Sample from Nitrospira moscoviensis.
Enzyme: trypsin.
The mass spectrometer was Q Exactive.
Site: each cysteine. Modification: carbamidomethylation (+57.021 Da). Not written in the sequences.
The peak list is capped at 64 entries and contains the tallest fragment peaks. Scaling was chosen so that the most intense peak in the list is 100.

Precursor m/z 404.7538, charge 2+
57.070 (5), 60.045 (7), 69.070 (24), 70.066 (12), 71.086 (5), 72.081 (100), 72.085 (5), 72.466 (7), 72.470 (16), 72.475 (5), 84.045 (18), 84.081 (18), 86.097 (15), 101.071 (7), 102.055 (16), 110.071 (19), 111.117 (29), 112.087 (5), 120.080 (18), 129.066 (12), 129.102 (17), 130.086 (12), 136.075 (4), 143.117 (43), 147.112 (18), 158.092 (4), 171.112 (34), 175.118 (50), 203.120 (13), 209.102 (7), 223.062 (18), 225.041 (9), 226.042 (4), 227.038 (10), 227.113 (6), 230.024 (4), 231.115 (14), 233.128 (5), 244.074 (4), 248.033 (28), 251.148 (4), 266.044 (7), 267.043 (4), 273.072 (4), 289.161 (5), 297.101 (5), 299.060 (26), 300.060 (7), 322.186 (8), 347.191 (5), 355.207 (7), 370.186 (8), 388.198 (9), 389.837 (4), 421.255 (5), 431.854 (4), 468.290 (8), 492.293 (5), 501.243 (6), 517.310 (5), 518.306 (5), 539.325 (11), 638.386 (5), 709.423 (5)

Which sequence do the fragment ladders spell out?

A neutral mass of 807.493 Da follows from the precursor at m/z 404.7538 with charge 2+.

The y ions, taken from the C-terminus, build up from water plus a proton (19.018):
y1 147.112: +128.094 = K
y3 355.207: +208.095 = possibly A + H (order not shown)
y4 468.290: +113.083 = L/I
y5 539.325: +71.035 = A
y6 638.386: +99.061 = V
y7 709.423: +71.037 = A
Going from the last y ion to the whole peptide (MH+): 99.08 = V

These singly charged ions give only part of the sequence: VAVAL<gap 208.095>K. Any L could be I.

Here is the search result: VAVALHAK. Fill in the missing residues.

The gap of 208.095 is HA, calculated 208.096.
Total: 807.497 Da calculated, 807.493 Da from the precursor.

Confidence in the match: secure
Annotation:
| m/z | ion |
|---|---|
| 72.081 | immonium V |
| 84.081 | immonium K-NH3 |
| 86.097 | immonium L/I |
| 110.071 | immonium H |
| 129.102 | y1-H2O |
| 130.086 | y1-NH3 |
| 143.117 | a2 |
| 147.112 | y1 |
| 171.112 | b2 |
| 322.186 | internal ALH |
| 355.207 | y3 |
| 421.255 | internal VALH |
| 468.290 | y4 |
| 539.325 | y5 |
| 638.386 | y6 |
| 709.423 | y7 |